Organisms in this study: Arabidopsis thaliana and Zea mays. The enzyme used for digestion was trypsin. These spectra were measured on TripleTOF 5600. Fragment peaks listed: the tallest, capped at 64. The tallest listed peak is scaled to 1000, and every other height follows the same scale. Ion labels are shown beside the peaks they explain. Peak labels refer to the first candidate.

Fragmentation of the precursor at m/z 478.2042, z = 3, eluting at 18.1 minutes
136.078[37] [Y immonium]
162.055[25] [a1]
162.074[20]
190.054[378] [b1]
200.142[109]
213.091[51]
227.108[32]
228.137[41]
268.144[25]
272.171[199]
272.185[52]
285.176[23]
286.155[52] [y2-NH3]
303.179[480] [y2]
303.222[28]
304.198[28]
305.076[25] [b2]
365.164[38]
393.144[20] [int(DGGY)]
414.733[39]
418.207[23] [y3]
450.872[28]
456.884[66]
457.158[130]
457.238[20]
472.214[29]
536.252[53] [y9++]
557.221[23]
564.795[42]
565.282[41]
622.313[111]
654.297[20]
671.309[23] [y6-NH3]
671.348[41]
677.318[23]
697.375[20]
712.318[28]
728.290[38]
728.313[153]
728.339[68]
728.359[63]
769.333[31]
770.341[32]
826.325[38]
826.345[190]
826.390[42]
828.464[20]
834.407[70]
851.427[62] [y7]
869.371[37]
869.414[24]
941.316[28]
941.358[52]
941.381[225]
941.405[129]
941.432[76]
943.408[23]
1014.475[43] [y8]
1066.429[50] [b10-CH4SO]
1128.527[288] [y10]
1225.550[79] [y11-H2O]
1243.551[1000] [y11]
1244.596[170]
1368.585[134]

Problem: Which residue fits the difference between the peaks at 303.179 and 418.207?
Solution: Gap of 115.028 observed, consistent with residue mass 115.027 for aspartate (D).

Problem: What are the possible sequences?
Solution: [Acetyl]-M[Oxidation]DGGYYGGRDQR (confidence 0.99)

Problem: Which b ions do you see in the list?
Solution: b1 and b2.

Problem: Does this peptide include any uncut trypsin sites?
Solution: 1; cleavage was missed after R9.

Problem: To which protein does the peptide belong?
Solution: Stress responsive protein (ZEAMMB73_Zm00001d022516, A0A1D6INR0, Zea mays), residues 60 to 71; the same sequence is also encoded elsewhere (other genes: 2).